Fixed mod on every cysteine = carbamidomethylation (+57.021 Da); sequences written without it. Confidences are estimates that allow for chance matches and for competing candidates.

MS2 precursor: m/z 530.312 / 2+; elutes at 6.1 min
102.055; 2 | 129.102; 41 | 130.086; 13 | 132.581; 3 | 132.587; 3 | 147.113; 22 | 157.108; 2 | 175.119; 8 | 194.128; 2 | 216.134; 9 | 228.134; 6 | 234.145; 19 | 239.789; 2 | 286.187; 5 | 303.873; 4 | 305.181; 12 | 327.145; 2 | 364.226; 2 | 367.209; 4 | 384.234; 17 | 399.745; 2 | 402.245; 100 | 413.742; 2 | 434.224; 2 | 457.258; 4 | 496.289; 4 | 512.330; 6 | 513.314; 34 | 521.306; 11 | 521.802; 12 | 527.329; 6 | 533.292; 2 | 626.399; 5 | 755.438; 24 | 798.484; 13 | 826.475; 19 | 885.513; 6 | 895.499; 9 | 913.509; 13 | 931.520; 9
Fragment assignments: {"y1+ +K": 147.113, "y2+ +S": 234.145, "y3+ +A": 305.181, "y4+ +E": 434.224, "y5+ +V": 533.292, "b4+": 527.329, "b5+ +V": 626.399, "b6+ +E": 755.438, "b7+ +A": 826.475, "b7++": 413.742, "b8+ +S": 913.509, "b8++": 457.258, "y1-H2O+": 129.102, "y1-NH3+": 130.086, "y2-H2O+": 216.134, "b8-H2O+": 895.499, "a7+": 798.484, "a8+": 885.513, "parent-H2O++": 521.306, "parent-NH3++": 521.802, "immonium E": 102.055}
Candidate sequences: {"RLKEVEASK": "99%"}
Molecular formula: C45H82N14O15
Theoretical neutral mass: 1058.6084 Da
Matched intensity: 53%
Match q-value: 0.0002
Protein match: Protein kinase C and casein kinase substrate in neurons protein 3 (PACSIN3, Q9UKS6)
Residues: 146-154
Protein's organism: Homo sapiens
Neutral mass: 1058.609 Da

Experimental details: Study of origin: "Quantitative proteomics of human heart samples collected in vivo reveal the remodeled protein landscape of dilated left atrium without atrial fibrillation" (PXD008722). The analysed material came from Homo sapiens. Experimental condition: material: right atrium biopsy; clinical group: mitral valve regurgitation; fraction: 11. The digest was prepared with trypsin. Which instrument and fragmentation? Q Exactive and HCD.